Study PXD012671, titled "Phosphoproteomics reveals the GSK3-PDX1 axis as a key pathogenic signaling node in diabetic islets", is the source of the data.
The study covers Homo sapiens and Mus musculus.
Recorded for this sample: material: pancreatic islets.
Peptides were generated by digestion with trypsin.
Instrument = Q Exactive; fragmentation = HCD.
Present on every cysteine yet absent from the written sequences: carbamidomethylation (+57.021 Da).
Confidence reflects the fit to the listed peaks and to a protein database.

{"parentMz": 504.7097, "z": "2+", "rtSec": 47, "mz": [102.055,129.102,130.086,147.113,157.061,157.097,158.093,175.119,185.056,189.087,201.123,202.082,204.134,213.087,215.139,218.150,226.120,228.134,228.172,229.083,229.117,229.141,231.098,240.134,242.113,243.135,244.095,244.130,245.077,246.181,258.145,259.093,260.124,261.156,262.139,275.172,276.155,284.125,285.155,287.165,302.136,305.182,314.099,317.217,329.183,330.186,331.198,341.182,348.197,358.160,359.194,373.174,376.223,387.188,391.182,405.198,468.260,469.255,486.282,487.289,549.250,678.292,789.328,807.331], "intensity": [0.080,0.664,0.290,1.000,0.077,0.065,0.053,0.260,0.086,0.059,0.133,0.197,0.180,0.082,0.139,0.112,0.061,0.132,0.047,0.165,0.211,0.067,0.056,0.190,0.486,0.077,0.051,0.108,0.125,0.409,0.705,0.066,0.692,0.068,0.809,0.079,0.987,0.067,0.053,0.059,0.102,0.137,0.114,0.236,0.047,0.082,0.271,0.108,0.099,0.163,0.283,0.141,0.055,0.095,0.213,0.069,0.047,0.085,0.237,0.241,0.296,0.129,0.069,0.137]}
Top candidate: SNEEGSEEK
Confidence: 0.99
Mass error: +0.5 ppm; Intensity explained: 39%; Residues whose order the peaks leave open: S1-N2, G5-S6
Identified fragments:
- y1, 147.113
- y2, 276.155
- y2-H2O, 258.145
- y1-H2O, 129.102
- y5, 549.250
- y1-NH3, 130.086
- b2, 202.082
- y7, 807.331
- y6, 678.292
- b3-NH3, 314.099
- y3-H2O, 387.188
- b2-NH3, 185.056
- imm(E), 102.055
- y3, 405.198
- y7-H2O, 789.328